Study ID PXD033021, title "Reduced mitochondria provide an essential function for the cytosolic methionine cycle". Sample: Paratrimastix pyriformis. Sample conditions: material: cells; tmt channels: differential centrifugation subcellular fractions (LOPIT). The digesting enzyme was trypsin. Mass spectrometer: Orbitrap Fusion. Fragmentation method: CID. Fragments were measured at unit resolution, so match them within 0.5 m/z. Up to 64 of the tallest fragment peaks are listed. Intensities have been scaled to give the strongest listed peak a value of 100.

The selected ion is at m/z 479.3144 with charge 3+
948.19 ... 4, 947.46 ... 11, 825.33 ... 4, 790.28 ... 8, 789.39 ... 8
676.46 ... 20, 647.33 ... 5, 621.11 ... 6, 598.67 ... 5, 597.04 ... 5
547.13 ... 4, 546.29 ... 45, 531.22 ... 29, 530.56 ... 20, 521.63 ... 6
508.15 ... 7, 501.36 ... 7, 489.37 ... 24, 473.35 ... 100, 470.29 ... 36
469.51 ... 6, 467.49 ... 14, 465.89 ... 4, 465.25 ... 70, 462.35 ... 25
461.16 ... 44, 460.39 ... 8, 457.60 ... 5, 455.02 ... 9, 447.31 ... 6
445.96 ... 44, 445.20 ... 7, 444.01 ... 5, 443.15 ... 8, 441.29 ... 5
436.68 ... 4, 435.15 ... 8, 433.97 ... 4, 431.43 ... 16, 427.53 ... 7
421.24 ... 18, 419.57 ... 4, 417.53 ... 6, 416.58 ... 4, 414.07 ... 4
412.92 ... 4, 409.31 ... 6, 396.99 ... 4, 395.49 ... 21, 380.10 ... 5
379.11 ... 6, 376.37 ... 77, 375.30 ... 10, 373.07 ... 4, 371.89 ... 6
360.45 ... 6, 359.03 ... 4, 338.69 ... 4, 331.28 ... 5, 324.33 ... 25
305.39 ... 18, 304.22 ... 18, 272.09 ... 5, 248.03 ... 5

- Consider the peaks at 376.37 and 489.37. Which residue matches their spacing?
  With a residue mass of 113.08, leucine or isoleucine (L/I) matches the gap of 113.00.

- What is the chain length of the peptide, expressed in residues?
  9 amino acid residues.

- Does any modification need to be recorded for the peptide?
  Affirmative: a TMT 6/10/11-plex tag on the N-terminus and a TMT 6/10/11-plex tag on K9.

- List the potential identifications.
  (tmt)-LLYGLTGLK(tmt) (0.99)

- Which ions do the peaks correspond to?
  324.33  y4++
376.37  y1
395.49  b5++
409.31  y6++
445.96  b6++
465.25  b7-H2O++
473.35  precursor-H2O+++
489.37  y2
531.22  b8++
546.29  y3
547.13  y3 isotope
647.33  y4
676.46  b4
789.39  b5
947.46  b7

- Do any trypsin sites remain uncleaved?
  There are none.

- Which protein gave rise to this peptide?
  Spore coat protein H (PAPYR_5313, A0ABQ8UHU1), residues 245 to 253.